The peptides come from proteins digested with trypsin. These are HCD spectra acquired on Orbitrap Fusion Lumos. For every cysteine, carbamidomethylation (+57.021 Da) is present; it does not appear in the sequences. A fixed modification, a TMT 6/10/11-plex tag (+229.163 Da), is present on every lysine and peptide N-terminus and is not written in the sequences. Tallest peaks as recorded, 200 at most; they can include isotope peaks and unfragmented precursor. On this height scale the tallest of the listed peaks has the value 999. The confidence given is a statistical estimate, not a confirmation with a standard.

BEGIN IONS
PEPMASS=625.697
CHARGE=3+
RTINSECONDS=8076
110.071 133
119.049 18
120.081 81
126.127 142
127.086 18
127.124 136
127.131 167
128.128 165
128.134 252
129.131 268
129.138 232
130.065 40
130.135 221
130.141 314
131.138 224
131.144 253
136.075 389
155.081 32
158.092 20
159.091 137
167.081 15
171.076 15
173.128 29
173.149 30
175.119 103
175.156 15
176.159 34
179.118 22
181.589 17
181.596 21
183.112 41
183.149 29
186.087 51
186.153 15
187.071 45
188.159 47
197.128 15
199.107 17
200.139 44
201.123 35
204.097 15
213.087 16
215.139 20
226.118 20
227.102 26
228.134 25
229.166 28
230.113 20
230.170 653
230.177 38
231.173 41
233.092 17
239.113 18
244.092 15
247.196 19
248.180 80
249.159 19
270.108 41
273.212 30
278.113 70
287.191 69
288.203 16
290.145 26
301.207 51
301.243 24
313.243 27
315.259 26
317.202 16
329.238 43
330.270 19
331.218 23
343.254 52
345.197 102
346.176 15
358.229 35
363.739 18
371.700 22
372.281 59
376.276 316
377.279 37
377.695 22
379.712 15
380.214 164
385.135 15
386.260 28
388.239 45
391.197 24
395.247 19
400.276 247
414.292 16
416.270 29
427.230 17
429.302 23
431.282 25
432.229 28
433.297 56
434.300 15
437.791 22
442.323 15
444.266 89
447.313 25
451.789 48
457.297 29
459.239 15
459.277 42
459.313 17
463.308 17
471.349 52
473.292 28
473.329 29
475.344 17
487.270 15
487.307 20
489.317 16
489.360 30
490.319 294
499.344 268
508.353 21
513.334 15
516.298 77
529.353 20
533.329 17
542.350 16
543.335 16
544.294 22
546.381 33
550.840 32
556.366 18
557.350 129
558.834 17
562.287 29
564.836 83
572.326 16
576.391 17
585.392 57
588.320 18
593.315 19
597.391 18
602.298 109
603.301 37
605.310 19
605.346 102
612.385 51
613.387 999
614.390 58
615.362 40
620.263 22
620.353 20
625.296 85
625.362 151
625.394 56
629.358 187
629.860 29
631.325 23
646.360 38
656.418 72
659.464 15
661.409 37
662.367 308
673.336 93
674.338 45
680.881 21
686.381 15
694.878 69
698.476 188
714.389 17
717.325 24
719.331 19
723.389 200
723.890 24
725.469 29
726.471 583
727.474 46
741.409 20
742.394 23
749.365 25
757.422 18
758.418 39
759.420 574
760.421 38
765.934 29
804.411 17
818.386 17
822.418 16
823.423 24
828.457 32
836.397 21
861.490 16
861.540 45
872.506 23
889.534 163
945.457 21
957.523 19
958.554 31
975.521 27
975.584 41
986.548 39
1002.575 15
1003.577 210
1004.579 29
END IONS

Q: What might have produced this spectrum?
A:
* GLVNLYNLPGDNK | confident, 99%

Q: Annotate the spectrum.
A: 126.127 reporter ion, 127.086 int. PG-CO, 127.124 reporter ion, 127.131 reporter ion, 128.128 reporter ion, 128.134 reporter ion, 129.131 reporter ion, 129.138 reporter ion, 130.135 reporter ion, 130.141 reporter ion, 131.138 reporter ion, 131.144 reporter ion, 136.075 imm Y, 155.081 int. PG, 200.139 int. NL-CO, 228.134 int. NL, 230.170 whole tag, 231.173 whole tag iso1, 270.108 int. PGD, 278.113 int. YN, 287.191 b1, 371.700 y5-NH3 2+, 372.281 a2, 376.276 y1, 377.279 y1 iso1, 380.214 y5 2+, 391.197 int. NLY, 400.276 b2, 471.349 a3, 473.292 y2-NH3, 490.319 y2, 499.344 b3, 585.392 a4, 588.320 y3-NH3, 605.346 y3, 613.387 b4, 614.390 b4 iso1, 662.367 y4, 698.476 a5, 726.471 b5, 727.474 b5 iso1, 741.409 y5-H2O, 742.394 y5-NH3, 759.420 y5, 760.421 y5 iso1, 861.540 a6, 872.506 y6, 889.534 b6, 975.584 a7, 986.548 y7, 1003.577 b7, 1004.579 b7 iso1

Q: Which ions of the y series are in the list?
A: y1, y2, y3, y4, y5, y6 and y7.

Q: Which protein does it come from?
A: Mediator of RNA polymerase II transcription subunit 1 (MED1, A0A8D1BRE9), residues 156 to 168.